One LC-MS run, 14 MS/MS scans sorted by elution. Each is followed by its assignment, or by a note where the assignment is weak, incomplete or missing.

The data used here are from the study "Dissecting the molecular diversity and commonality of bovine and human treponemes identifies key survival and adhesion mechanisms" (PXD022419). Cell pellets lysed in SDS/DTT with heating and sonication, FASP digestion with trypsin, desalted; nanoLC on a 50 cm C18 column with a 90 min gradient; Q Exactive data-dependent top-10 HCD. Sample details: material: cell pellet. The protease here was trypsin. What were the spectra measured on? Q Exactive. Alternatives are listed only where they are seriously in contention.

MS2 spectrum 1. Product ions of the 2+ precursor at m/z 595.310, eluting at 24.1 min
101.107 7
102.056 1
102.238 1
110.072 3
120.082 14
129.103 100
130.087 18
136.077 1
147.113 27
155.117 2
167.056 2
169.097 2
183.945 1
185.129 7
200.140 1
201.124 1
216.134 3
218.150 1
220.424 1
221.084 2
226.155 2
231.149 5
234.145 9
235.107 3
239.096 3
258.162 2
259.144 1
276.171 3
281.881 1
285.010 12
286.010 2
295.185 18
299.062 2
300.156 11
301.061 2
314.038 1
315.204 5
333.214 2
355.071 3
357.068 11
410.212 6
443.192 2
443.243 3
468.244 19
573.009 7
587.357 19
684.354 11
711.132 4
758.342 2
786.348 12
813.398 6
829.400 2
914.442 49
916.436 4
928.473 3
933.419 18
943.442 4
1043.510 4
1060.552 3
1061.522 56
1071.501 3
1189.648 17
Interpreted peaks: 147.11 (y1 +K), 234.15 (y2 +S), 333.21 (y3 +V), 684.35 (y6 +TE[+21.9819]V), 813.40 (y7 +E), 914.44 (y8 +T), 1061.52 (y9 +F), 276.17 (b2 +KF), 758.34 (b6), 1043.51 (b9 +VVS), 129.10 (y1-H2O), 130.09 (y1-NH3), 216.13 (y2-H2O), 315.20 (y3-H2O), 258.16 (b2-H2O), 259.14 (b2-NH3), 101.11 (a1), 102.06 (Imm-E), 120.08 (Imm-F)
Putative peptide: KFTETEVVSK + a sodium ion in place of a proton (+21.982 Da) (site open)
Conf.: probable, 90%

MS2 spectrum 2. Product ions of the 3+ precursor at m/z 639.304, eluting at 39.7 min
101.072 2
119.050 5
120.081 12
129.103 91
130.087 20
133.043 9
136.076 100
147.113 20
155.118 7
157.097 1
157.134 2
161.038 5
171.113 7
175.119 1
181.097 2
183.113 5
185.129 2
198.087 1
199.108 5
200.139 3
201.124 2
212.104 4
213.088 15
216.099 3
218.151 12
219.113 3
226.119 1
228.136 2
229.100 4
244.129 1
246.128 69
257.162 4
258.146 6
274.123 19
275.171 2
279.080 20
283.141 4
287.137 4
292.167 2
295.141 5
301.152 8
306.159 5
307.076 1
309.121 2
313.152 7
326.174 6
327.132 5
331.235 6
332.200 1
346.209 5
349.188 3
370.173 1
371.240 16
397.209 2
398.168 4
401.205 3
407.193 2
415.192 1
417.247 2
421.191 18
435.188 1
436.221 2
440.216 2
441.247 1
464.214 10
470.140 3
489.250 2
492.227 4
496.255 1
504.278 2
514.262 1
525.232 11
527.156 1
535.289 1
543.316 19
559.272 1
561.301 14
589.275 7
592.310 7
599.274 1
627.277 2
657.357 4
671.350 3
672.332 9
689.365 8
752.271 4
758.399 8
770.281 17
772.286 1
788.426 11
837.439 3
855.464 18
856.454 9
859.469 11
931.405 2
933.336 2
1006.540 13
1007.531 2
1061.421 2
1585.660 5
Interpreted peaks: 147.11 (y1 +K), 218.15 (y2 +A), 331.24 (y3 +I), 543.32 (y5 +PD), 657.36 (y6 +N), 758.40 (y7 +T), 855.46 (y8 +P), 307.08 (b2 +C[+39.9949]Y), 470.14 (b3 +Y), 527.16 (b4 +G), 770.28 (b6 +KD), 933.34 (b7 +Y), 1061.42 (b8 +K), 1585.66 (b13), 129.10 (y1-H2O), 130.09 (y1-NH3), 200.14 (y2-H2O), 201.12 (y2-NH3), 837.44 (y8-H2O), 752.27 (b6-H2O), 279.08 (a2), 295.14 (int PTN-H2O), 301.15 (int GKD), 313.15 (int PTN), 326.17 (int PDI), 327.13 (int NPD), 349.19 (int YGK), 397.21 (int PDIA), 407.19 (int KDY), 440.22 (int NPDI), 441.25 (int KPTN), 464.21 (int YGKD), 525.23 (int PTNPD), 535.29 (int KDYK), 136.08 (Imm-Y)
Putative peptide: C[+39.9949]YYGKDYKPTNPDIAK
Conf.: favoured, 75%

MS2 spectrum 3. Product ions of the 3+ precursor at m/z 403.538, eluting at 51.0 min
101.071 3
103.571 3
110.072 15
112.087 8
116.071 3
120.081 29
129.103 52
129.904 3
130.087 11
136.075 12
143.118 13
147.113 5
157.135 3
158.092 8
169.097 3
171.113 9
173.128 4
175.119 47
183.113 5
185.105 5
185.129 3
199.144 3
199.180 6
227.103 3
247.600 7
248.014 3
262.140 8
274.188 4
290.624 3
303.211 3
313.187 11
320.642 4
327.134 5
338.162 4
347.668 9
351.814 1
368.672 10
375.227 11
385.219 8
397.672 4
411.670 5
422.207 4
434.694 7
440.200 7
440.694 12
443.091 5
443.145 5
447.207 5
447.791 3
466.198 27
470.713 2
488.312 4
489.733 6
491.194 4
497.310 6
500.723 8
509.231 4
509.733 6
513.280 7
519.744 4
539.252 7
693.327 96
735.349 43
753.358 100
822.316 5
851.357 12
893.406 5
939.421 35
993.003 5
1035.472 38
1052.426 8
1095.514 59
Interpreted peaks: 175.12 (y1 +R), 274.19 (y2 +V), 320.64 (y5^2 +AE[+37.9469]Q), 753.36 (y6 +I), 434.69 (y7^2 +D), 939.42 (y8 +A), 519.74 (y9^2 +V), 1095.51 (y10 +G), 171.11 (b2 +LG), 158.09 (y1-NH3), 385.22 (y3-NH3), 735.35 (y6-H2O), 368.67 (y6-NH3^2), 851.36 (y7-NH3), 539.25 (y10-H2O^2), 143.12 (a2), 157.14 (int IA-CO), 185.13 (int IA), 101.07 (Imm-Q), 112.09 (Imm-R-NH3)
Putative peptide: LGVADIAEQVR, carrying a calcium ion in place of two protons (+37.947 Da) at an undetermined site
Conf.: probable, 90%

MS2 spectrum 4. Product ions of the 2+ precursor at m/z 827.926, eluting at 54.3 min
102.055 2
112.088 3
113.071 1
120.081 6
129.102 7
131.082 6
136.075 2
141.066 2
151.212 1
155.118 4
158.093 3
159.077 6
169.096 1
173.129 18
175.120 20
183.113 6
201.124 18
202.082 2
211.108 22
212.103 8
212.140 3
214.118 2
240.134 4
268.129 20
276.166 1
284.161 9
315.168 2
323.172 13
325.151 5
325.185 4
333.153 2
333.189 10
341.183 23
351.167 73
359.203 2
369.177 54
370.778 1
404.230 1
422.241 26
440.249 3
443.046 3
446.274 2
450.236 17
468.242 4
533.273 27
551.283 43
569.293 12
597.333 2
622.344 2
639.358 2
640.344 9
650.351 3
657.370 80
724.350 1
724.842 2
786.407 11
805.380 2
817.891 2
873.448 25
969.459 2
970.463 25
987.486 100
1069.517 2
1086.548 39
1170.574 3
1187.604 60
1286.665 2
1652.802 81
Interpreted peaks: 175.12 (y1 +R), 276.17 (y2 +T), 333.19 (y3 +G), 446.27 (y4 +L), 657.37 (y6 +PN), 786.41 (y7 +E), 873.45 (y8 +S), 987.49 (y9 +N), 1086.55 (y10 +V), 1187.60 (y11 +T), 1286.67 (y12 +V), 211.11 (b2 +LN[-17.0265]), 268.13 (b3 +G), 369.18 (b4 +T), 468.24 (b5 +V), 569.29 (b6 +T), 158.09 (y1-NH3), 639.36 (y6-H2O), 640.34 (y6-NH3), 970.46 (y9-NH3), 1069.52 (y10-NH3), 1170.57 (y11-NH3), 351.17 (b4-H2O), 450.24 (b5-H2O), 551.28 (b6-H2O), 650.35 (b7-H2O), 183.11 (a2), 240.13 (a3), 341.18 (a4), 440.25 (a5), 131.08 (int GT-CO), 141.07 (int GT-H2O), 159.08 (int GT), 173.13 (int TV-CO), 201.12 (int TV), 202.08 (int NS), 212.10 (int PN), 214.12 (int VN), 315.17 (int TVN), 325.19 (int PNL), 102.06 (Imm-E), 112.09 (Imm-R-NH3)
Putative peptide: LN[-17.0265]GTVTVNSEPNLGTR
Conf.: favoured, 75%

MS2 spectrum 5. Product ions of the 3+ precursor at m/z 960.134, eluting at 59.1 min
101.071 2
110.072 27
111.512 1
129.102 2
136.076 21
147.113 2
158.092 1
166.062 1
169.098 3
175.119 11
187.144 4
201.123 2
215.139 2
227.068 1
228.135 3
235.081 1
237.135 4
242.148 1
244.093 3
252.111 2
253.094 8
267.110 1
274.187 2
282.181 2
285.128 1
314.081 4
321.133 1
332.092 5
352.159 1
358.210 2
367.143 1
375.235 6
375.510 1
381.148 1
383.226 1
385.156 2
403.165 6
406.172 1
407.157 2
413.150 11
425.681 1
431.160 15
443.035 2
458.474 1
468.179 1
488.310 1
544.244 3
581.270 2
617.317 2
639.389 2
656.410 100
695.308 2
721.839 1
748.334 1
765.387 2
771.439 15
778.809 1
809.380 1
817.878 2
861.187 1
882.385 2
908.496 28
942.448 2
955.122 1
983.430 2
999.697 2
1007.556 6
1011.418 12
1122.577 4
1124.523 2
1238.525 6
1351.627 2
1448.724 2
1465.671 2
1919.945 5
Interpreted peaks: 175.12 (y1 +R), 274.19 (y2 +V), 375.24 (y3 +T), 488.31 (y4 +I), 656.41 (y6 +PA), 771.44 (y7 +D), 908.50 (y8 +H), 1007.56 (y9 +V), 1122.58 (y10 +D), 332.09 (b3 +C[+39.9949]ST), 431.16 (b4 +V), 544.24 (b5 +L), 882.39 (b8 +SNH), 1011.42 (b9 +E), 1124.52 (b10 +L), 1351.63 (b12 +NL), 1465.67 (b14 +GG), 158.09 (y1-NH3), 358.21 (y3-NH3), 639.39 (y6-NH3), 617.32 (y11-NH3^2), 314.08 (b3-H2O), 413.15 (b4-H2O), 403.17 (a4), 983.43 (a9), 169.10 (int PA), 187.14 (int IT-CO), 201.12 (int TV), 215.14 (int IT), 228.14 (int LN), 237.14 (int VH), 244.09 (int QD), 252.11 (int NH), 253.09 (int HD), 267.11 (int HE), 282.18 (int PAI), 352.16 (int DVH), 383.23 (int PAIT), 406.17 (int GGYQ), 407.16 (int YQD), 101.07 (Imm-Q), 110.07 (Imm-H), 136.08 (Imm-Y)
Putative peptide: C[+39.9949]STVLSNHELNLGGYQDVHDPAITVR
Conf.: favoured, 70%

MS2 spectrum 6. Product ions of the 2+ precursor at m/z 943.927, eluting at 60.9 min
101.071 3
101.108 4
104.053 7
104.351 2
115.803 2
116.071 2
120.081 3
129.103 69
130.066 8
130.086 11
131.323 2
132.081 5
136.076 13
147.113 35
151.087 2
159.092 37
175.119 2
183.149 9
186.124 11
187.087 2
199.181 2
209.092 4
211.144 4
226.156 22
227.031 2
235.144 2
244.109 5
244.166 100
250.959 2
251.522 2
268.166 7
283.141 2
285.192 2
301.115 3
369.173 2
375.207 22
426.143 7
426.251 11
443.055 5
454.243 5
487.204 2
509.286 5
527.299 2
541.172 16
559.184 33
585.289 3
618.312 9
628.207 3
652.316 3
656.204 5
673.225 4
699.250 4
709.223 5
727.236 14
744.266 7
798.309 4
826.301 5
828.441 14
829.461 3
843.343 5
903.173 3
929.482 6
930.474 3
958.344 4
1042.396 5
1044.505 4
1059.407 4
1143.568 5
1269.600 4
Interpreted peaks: 147.11 (y1 +K), 244.17 (y2 +P), 375.21 (y3 +M), 618.31 (y5 +GW), 828.44 (y7 +PI), 929.48 (y8 +T), 1044.51 (y9 +D), 1143.57 (y10 +V), 559.18 (b5), 673.23 (b6 +N), 744.27 (b7 +A), 843.34 (b8 +V), 958.34 (b9 +D), 1059.41 (b10 +T), 129.10 (y1-H2O), 130.09 (y1-NH3), 226.16 (y2-H2O), 426.14 (b4-H2O), 541.17 (b5-H2O), 656.20 (b6-NH3), 727.24 (b7-NH3), 826.30 (b8-NH3), 1042.40 (b10-NH3), 183.15 (int PI-CO), 186.12 (int GK), 211.14 (int PI), 244.11 (int GW), 268.17 (int PIG), 301.12 (int DNA), 454.24 (int PIGW), 585.29 (int PIGWM), 101.11 (Imm-K), 104.05 (Imm-M), 159.09 (Imm-W)
Putative peptide: C[+39.9949]DGKDNAVDTPIGWMPK
Conf.: favoured, 70%

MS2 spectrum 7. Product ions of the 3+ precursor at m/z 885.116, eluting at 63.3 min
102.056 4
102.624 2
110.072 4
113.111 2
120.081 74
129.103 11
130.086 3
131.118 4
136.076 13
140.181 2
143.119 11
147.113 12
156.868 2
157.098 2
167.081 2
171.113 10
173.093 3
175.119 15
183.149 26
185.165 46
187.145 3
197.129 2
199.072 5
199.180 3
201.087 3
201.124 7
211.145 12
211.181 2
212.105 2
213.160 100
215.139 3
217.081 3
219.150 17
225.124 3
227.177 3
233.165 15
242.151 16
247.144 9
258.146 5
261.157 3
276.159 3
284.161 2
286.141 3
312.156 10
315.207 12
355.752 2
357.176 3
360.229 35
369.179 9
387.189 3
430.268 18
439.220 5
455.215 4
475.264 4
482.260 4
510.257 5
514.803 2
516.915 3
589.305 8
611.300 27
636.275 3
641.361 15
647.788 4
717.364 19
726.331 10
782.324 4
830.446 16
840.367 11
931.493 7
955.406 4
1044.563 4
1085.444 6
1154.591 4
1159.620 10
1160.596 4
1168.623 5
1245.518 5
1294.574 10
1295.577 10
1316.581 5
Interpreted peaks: 175.12 (y1 +R), 475.26 (y5), 589.31 (y6 +N), 717.36 (y7 +Q), 830.45 (y8 +I), 931.49 (y9 +T), 1159.62 (y11 +DL), 247.14 (b2 +FV), 219.15 (a2), 357.18 (int QLD), 102.06 (Imm-E), 120.08 (Imm-F)
Putative peptide: FVAETM[+15.9949]LNQLDNVDLTIQNSGGVR isolated at M+3
Conf.: probable, 90%
PTMs: oxidation on M6 | Chemical formula: C112H184N32O40S | Theoretical neutral mass: 2649.3068 Da

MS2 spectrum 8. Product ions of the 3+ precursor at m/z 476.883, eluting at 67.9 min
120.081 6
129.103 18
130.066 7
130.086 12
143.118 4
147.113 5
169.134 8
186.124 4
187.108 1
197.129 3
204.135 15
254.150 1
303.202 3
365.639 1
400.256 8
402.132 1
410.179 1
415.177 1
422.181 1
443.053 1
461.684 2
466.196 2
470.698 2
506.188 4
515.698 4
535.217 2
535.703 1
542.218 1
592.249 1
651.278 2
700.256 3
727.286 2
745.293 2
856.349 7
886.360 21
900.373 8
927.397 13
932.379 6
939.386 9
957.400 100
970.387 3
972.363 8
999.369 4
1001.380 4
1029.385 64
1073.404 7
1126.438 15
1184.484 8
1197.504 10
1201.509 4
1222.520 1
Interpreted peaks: 147.11 (y1 +K), 204.14 (y2 +G), 303.20 (y3 +V), 400.26 (y4 +P), 1201.51 (y10), 1029.39 (b9), 1126.44 (b10 +P), 129.10 (y1-H2O), 130.09 (y1-NH3), 186.12 (y2-H2O), 187.11 (y2-NH3), 535.22 (y5-H2O), 1184.48 (y10-NH3), 592.25 (y10-H2O^2), 254.15 (int PVG), 120.08 (Imm-F)
Putative peptide: GGLFMSPWDPVGK with a calcium ion in place of two protons (+37.947 Da); the site is not settled
Conf.: uncertain, 40%

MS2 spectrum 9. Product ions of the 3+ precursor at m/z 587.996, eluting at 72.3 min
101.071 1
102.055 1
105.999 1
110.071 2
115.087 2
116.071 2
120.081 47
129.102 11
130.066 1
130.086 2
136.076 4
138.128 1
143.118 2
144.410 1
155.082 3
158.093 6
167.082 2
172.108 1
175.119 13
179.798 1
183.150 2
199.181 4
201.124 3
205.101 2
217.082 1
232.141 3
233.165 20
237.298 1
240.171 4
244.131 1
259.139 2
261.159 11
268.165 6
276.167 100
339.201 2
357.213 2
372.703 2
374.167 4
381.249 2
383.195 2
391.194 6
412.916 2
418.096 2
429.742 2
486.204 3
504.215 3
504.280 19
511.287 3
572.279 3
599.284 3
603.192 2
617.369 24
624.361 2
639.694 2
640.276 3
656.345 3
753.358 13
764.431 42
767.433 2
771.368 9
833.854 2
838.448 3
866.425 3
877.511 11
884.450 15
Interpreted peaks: 175.12 (y1 +R), 276.17 (y2 +T), 391.19 (y3 +D), 504.28 (y4 +I), 617.37 (y5 +I), 764.43 (y6 +F), 877.51 (y7 +I), 504.22 (b4), 771.37 (b7 +LPG), 884.45 (b8 +I), 158.09 (y1-NH3), 259.14 (y2-NH3), 374.17 (y3-NH3), 244.13 (y4-NH3^2), 486.20 (b4-H2O), 599.28 (b5-H2O), 753.36 (b7-H2O), 102.06 (a1), 155.08 (int PG), 217.08 (int DT), 233.17 (int IF-CO), 261.16 (int IF), 268.17 (int LPG), 357.21 (int KDL), 381.25 (int LPGI), 383.20 (int DLPG), 120.08 (Imm-F)
Putative peptide: EMKDLPGIIFIIDTR isolated at M+1
Conf.: probable, 85%
Other possibilities: EMKDLPGILFIIDTR isolated at M+1 [outside chance, 10%]
PTMs: none | Chemical formula: C80H133N19O23S | Theoretical neutral mass: 1759.9542 Da

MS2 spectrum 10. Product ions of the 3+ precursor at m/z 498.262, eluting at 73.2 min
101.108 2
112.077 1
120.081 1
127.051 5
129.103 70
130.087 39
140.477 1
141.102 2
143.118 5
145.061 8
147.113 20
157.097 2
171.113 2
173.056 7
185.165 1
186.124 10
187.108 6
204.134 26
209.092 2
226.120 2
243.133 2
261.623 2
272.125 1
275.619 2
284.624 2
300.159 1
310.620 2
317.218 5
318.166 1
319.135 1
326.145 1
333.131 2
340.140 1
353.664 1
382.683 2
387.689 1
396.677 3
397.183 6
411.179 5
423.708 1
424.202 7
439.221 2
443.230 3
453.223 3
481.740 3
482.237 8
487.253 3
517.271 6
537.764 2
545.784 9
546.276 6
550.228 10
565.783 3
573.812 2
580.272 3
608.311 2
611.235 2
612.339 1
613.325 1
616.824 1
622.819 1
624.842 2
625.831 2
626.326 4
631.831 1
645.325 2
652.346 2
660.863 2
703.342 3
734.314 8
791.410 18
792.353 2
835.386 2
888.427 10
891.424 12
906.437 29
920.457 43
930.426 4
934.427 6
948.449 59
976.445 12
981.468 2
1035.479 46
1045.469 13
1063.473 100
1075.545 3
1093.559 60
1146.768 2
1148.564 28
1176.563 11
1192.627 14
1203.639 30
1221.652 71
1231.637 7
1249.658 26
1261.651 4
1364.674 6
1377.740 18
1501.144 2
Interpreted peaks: 147.11 (y1 +K), 204.13 (y2 +G), 317.22 (y3 +L), 1221.65 (y11), 660.86 (y12^2 +V), 1377.74 (y13 +G), 173.06 (b2 +DG), 272.13 (b3 +V), 1063.47 (b10), 1176.56 (b11 +L), 129.10 (y1-H2O), 130.09 (y1-NH3), 186.12 (y2-H2O), 187.11 (y2-NH3), 545.78 (y10-H2O^2), 546.28 (y10-NH3^2), 1203.64 (y11-H2O), 652.35 (y12-NH3^2), 1045.47 (b10-H2O), 145.06 (a2), 1035.48 (a10), 1148.56 (a11), 101.11 (Imm-K)
Putative peptide: DGVLQNVGLELLGK, carrying a calcium ion in place of two protons (+37.947 Da) at an undetermined site
Conf.: probable, 90%

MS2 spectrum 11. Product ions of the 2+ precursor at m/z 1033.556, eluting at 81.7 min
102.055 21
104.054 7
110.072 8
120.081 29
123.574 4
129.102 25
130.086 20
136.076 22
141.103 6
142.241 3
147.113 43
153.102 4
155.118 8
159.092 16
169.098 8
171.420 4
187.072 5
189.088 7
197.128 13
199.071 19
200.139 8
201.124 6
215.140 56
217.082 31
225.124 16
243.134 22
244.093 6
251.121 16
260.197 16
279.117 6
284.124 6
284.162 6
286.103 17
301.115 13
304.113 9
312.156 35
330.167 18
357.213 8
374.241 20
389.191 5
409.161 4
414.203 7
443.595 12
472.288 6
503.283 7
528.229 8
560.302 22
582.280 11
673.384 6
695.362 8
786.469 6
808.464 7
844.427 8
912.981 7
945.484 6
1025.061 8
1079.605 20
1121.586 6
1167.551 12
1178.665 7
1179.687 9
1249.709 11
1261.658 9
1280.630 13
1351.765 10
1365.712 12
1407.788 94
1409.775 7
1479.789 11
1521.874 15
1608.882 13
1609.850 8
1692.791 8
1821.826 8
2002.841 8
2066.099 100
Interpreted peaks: nothing assigned
Putative peptide: unassigned

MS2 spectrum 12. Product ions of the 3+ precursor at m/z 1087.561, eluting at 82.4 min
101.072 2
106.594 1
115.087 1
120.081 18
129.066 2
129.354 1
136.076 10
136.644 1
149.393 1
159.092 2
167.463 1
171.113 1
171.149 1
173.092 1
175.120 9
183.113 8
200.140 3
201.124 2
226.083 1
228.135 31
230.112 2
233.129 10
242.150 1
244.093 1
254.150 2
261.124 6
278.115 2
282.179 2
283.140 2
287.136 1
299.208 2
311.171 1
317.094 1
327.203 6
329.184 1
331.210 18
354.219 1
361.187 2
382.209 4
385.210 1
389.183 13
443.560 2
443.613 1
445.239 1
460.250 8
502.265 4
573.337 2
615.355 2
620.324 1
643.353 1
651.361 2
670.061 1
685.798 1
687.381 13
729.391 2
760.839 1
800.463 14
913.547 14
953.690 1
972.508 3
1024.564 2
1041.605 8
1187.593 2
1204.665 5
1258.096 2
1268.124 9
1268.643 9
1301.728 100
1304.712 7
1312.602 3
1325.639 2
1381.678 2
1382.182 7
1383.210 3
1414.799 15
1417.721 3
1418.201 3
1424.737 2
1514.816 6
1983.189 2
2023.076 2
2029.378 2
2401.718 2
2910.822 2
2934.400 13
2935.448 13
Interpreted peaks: 175.12 (y1 +R), 331.21 (y3 +GV), 460.25 (y4 +E), 573.34 (y5 +I), 687.38 (y6 +N), 800.46 (y7 +L), 913.55 (y8 +L), 1041.61 (y9 +Q), 1204.67 (y10 +Y), 1301.73 (y11 +P), 651.36 (y11^2), 1414.80 (y12 +L), 1268.12 (y22^2), 1381.68 (y24^2 +NI), 129.07 (b2 +GA), 228.14 (b3 +V), 327.20 (b4 +V), 1312.60 (b13), 1024.56 (y9-NH3), 101.07 (a2), 200.14 (a3), 299.21 (a4), 171.11 (int AV), 173.09 (int TA), 183.11 (int VT-H2O), 201.12 (int VT), 233.13 (int PY-CO), 242.15 (int QL), 261.12 (int PY), 278.12 (int YN), 287.14 (int TAN), 389.18 (int PYQ), 502.27 (int LPYQ), 615.36 (int PYQLL), 729.39 (int PYQLLN), 120.08 (Imm-F), 136.08 (Imm-Y)
Putative peptide: GAVVTANIYNTADNSSFVLPYQLLNIEGVR with a sodium ion in place of a proton (+21.982 Da); the site is not settled
Conf.: probable, 90%

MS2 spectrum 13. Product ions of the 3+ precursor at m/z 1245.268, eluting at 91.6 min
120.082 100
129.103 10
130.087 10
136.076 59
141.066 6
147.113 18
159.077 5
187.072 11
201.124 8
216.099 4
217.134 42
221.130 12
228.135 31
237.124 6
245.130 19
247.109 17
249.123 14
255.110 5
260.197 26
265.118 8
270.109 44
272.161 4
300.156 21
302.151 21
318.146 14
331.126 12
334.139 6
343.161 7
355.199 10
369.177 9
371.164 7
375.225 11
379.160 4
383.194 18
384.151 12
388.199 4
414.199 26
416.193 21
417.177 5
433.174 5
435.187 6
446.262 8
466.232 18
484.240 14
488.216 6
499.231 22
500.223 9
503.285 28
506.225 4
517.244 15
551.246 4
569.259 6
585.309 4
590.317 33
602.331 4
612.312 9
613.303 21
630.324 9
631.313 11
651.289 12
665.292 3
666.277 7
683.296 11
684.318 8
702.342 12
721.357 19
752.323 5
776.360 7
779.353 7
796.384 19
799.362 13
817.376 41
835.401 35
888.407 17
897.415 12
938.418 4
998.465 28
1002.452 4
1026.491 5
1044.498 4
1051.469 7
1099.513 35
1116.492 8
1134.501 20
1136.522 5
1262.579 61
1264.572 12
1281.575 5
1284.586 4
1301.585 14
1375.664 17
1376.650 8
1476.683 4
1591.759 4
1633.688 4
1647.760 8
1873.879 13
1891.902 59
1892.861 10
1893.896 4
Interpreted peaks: 147.11 (y1 +K), 260.20 (y2 +I), 375.23 (y3 +D), 446.26 (y4 +A), 503.29 (y5 +G), 590.32 (y6 +S), 721.36 (y7 +M), 835.40 (y8 +N), 998.47 (y9 +Y), 1099.51 (y10 +T), 1262.58 (y11 +Y), 1375.66 (y12 +L), 1647.76 (y15 +GNT), 187.07 (b2 +AD), 300.16 (b3 +I), 414.20 (b4 +N), 683.30 (b7 +PGD), 796.38 (b8 +I), 1044.50 (b10 +TF), 129.10 (y1-H2O), 130.09 (y1-NH3), 551.25 (b6-NH3), 665.29 (b7-H2O), 666.28 (b7-NH3), 779.35 (b8-NH3), 1026.49 (b10-H2O), 1284.59 (b13-NH3), 159.08 (a2), 272.16 (a3), 216.10 (int NT), 221.13 (int TF-CO), 228.14 (int IN), 237.12 (int YT-CO), 247.11 (int YT-H2O), 249.12 (int TF), 265.12 (int YT), 270.11 (int PGD), 318.15 (int P[+15.9949]FG), 331.13 (int SGAD), 334.14 (int FAD), 343.16 (int DIN), 379.16 (int TYN), 383.19 (int PGDI), 384.15 (int NPGD), 435.19 (int TFAD), 484.24 (int PGDIT), 631.31 (int PGDITF), 120.08 (Imm-F), 136.08 (Imm-Y)
Putative peptide: ADINPGDITFADAYTFLP[+15.9949]FGNTLYTYNMSGADIK isolated at M+1
Conf.: probable, 90%
PTMs: oxidation on P18 | Chemical formula: C170H246N38O55S | Theoretical neutral mass: 3731.7341 Da

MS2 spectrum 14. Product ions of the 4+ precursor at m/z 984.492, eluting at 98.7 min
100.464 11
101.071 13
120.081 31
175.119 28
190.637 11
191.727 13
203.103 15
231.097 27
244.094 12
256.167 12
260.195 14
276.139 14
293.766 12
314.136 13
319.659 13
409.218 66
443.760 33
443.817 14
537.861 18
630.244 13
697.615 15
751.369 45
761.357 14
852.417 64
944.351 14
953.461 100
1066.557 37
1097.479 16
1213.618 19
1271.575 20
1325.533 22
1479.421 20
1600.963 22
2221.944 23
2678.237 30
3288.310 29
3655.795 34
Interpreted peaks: 175.12 (y1 +R), 409.22 (y3 +YA), 751.37 (y7), 852.42 (y8 +T), 953.46 (y9 +T), 1066.56 (y10 +I), 1213.62 (y11 +F), 231.10 (b2 +TE), 314.14 (b3-H2O), 203.10 (a2), 244.09 (int QD), 101.07 (Imm-Q), 120.08 (Imm-F)
Putative peptide: TETIDSELKDAVLQEFQDLMVAQNFITTGGIDYAR isolated at M+3
Conf.: uncertain, 55%